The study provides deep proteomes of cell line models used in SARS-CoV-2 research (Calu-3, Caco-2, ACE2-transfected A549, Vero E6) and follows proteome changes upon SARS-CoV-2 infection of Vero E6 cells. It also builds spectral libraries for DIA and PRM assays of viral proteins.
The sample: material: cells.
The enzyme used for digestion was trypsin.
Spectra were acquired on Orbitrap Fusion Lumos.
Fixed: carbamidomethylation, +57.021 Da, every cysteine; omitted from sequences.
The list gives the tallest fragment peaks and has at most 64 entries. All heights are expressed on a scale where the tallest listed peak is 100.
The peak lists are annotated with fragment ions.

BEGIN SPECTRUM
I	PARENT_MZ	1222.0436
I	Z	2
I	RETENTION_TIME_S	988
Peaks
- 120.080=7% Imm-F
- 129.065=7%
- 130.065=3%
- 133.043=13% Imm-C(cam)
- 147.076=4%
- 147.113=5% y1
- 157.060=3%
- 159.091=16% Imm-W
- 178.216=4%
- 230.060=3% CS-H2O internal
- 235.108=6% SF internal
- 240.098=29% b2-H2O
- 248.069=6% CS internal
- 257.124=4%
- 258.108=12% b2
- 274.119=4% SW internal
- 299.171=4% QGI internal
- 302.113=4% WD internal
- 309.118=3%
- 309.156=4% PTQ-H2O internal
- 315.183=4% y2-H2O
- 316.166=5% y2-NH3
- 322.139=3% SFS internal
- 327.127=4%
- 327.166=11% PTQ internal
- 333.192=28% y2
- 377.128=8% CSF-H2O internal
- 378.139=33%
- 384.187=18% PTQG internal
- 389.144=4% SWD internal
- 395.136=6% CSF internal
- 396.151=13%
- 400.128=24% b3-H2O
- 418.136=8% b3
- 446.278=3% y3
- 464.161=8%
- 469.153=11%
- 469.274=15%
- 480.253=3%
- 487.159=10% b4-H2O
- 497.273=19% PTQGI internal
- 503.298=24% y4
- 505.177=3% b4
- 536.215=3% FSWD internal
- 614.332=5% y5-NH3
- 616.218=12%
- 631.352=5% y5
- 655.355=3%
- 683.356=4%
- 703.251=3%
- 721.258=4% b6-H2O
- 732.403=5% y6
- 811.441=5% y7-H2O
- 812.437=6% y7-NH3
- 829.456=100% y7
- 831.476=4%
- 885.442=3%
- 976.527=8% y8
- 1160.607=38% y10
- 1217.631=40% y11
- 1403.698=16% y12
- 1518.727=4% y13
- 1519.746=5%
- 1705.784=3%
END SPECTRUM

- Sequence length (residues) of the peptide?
  The peptide has 20 residues.

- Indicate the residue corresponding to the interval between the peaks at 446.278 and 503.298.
  The spacing of 57.020 matches glycine (G), whose residue mass is 57.021.

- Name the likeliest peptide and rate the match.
  - EQCSFSWDWGPSFPTQGIWK, very high

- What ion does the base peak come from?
  The peak at m/z 829.456 comes from y7, that is, the last 7 residues (PTQGIWK), charge 1+.

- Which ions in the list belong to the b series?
  b2, b3 and b4.

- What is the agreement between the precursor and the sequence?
  The calculated m/z comes out at 1222.0442, for an error of -0.5 ppm.